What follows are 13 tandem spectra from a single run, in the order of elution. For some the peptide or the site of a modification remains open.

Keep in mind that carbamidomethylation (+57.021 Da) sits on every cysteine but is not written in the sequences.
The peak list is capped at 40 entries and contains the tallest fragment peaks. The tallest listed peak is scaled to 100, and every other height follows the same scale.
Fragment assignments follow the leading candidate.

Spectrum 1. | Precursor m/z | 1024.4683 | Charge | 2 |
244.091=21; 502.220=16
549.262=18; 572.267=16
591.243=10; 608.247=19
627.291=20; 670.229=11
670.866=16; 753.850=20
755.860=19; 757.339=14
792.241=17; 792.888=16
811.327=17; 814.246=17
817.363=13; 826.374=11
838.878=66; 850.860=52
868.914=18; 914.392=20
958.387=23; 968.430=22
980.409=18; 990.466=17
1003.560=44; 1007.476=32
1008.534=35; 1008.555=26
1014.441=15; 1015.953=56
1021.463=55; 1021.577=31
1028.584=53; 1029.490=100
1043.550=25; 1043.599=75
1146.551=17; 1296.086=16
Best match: unidentified

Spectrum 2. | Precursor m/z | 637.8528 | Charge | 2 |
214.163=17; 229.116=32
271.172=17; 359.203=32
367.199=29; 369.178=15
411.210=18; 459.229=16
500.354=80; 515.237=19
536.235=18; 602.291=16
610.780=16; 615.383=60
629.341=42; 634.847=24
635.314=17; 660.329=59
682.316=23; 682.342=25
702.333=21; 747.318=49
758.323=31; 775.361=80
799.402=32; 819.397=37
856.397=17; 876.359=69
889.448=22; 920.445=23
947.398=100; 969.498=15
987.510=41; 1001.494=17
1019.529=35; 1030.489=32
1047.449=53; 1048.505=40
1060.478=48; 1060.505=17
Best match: none found

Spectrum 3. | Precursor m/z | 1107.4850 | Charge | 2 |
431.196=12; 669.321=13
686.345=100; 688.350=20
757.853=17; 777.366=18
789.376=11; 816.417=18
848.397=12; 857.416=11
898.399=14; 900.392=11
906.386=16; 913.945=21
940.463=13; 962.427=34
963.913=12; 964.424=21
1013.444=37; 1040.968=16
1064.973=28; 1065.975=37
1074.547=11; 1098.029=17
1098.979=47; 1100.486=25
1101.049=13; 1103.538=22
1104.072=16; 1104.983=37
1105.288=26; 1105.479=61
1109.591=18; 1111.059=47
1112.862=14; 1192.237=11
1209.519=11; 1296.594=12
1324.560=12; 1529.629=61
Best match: unassigned

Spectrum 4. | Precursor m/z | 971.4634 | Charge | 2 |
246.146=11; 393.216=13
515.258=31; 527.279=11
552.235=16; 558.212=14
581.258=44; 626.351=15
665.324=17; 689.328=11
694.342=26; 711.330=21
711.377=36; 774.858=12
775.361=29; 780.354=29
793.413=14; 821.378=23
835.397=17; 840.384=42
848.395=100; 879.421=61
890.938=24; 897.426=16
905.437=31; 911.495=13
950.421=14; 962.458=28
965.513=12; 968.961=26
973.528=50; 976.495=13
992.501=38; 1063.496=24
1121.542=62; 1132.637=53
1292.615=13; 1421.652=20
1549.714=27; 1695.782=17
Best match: not identified

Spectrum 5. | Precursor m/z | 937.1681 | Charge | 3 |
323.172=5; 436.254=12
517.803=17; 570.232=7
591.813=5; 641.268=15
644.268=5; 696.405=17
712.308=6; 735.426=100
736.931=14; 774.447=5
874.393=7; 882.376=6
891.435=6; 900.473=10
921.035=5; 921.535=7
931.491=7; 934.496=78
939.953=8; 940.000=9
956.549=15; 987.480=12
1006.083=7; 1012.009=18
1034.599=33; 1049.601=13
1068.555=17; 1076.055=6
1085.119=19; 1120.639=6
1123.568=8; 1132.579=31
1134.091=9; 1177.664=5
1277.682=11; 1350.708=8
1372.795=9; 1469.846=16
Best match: unknown

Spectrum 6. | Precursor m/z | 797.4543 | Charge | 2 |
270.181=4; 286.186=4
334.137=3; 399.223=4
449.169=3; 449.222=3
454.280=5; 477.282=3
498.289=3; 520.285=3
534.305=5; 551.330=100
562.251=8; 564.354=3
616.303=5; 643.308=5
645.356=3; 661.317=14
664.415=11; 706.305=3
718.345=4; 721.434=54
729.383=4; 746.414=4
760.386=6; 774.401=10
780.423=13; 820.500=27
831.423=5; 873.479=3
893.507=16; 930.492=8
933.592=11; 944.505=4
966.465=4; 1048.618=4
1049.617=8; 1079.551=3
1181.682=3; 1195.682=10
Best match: unassigned

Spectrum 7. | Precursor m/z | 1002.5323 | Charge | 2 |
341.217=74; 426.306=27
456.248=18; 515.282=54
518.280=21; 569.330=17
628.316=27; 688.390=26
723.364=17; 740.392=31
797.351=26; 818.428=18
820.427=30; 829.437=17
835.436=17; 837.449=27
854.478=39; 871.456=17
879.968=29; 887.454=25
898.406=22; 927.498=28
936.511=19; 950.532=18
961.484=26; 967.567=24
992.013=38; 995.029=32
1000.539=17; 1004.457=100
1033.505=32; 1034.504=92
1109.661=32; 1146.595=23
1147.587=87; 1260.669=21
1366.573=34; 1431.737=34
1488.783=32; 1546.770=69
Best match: unassigned

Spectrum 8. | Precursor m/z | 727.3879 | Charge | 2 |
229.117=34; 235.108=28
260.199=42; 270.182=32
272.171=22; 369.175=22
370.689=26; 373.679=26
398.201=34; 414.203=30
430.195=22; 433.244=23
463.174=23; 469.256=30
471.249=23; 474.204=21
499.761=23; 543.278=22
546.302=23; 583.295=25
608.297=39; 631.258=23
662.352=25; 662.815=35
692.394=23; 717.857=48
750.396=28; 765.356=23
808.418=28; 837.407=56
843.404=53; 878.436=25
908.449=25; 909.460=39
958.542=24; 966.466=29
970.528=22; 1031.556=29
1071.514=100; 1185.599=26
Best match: no peptide assigned

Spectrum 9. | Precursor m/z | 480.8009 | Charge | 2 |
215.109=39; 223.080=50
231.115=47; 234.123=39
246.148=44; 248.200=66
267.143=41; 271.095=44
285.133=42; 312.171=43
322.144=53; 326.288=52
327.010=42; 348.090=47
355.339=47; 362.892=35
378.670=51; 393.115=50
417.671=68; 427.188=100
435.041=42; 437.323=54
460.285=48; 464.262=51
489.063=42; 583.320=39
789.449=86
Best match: unidentified

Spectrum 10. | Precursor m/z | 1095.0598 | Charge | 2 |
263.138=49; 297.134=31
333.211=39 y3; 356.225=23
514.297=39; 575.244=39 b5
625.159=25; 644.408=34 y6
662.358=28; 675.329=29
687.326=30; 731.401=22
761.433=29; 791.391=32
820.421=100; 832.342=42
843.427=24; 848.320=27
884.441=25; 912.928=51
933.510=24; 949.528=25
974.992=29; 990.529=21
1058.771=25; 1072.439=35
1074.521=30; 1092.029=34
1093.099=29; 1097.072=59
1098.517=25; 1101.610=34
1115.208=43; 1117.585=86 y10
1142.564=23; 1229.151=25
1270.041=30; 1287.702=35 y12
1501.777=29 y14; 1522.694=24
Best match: SIENMLVDGIDTWAPTLSVK
ID confidence: low, 50%
Other contenders: SIENMLIDGVDTWAPTLSVK (very low, 5%); another sequence or form (low, 45%)

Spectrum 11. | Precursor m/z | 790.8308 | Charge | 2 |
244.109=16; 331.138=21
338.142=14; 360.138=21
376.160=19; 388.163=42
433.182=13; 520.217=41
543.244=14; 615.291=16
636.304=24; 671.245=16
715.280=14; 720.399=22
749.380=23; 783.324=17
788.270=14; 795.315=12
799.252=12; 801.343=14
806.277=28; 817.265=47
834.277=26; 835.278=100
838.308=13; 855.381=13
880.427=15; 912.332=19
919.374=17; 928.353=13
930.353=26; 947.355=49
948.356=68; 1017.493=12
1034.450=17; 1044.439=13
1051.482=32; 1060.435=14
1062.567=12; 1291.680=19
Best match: not identified

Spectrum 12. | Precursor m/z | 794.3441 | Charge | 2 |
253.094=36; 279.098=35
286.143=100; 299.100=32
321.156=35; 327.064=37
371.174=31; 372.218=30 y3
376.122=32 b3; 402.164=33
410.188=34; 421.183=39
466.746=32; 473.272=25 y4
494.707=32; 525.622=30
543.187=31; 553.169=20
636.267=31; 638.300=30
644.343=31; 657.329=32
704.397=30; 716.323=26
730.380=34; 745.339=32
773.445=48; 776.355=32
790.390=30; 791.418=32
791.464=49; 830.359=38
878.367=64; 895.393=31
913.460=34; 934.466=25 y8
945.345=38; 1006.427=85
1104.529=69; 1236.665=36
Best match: QSCYDINM(ox)STQPK
ID confidence: very low, 35%
Other contenders: another sequence or form (moderate, 65%)

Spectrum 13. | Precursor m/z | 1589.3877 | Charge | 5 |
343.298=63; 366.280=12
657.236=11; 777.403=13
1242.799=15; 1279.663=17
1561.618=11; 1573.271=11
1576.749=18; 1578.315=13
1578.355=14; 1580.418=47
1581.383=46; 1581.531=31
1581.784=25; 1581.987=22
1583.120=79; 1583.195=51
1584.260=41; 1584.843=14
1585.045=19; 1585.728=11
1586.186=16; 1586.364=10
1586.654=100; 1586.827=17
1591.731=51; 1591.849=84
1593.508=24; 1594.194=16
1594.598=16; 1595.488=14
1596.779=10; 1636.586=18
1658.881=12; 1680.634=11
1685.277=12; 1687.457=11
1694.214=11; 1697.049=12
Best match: no reliable match

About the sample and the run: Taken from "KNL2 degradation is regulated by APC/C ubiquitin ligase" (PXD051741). Species sampled: Arabidopsis thaliana. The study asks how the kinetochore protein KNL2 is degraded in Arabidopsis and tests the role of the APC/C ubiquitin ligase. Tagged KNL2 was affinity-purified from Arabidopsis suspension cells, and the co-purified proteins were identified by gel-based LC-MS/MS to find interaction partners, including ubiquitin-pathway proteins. GS-tagged KNL2 was affinity-purified on IgG magnetic beads from PSB-D cell extracts, separated by SDS-PAGE, and the gel lanes were sliced and digested in-gel with trypsin. Peptides were run on a C18 nanoLC coupled to a maXis plus UHR-QTOF with DDA and CID. Recorded for this sample: extract: IgG bead affinity purification, in-gel tryptic digest. Digested with trypsin. Which instrument? maXis.